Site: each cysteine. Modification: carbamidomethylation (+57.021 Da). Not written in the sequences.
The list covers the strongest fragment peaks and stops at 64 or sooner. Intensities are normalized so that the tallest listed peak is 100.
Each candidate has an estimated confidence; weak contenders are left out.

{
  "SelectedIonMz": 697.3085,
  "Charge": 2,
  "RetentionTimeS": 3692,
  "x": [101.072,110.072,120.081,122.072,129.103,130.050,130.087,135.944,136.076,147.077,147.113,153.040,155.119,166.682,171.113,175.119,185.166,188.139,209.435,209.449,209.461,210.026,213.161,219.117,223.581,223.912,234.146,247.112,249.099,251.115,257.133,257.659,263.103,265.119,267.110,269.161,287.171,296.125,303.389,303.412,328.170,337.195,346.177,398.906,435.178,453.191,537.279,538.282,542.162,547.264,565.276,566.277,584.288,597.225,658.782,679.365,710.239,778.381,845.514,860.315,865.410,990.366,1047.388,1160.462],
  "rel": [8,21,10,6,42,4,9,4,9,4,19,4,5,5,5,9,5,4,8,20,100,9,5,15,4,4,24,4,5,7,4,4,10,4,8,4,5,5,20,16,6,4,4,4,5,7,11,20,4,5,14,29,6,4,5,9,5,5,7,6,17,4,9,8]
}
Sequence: FDEHSNEMGISK
Certainty: 0.99
Monoisotopic mass: 1392.5980 Da
Precursor mass error: +3.2 ppm
Intensity explained: 27%
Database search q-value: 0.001
Protein's organism: Drosophila melanogaster
Order not fixed by the main ion series: F1-D2, E3-H4, N6-M8
What each peak is: 110.07: H immonium, 120.08: F immonium, 129.10: y1-H2O, 130.09: y1-NH3, 147.11: y1, 234.15: y2, 263.10: b2, 778.38: y7, 865.41: y8, 990.37: b8, 1047.39: b9, 1160.46: b10

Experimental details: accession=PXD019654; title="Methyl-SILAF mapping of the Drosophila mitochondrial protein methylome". This sample is of Drosophila melanogaster origin. Enzyme used for proteolysis: trypsin. The spectra were recorded with HCD fragmentation.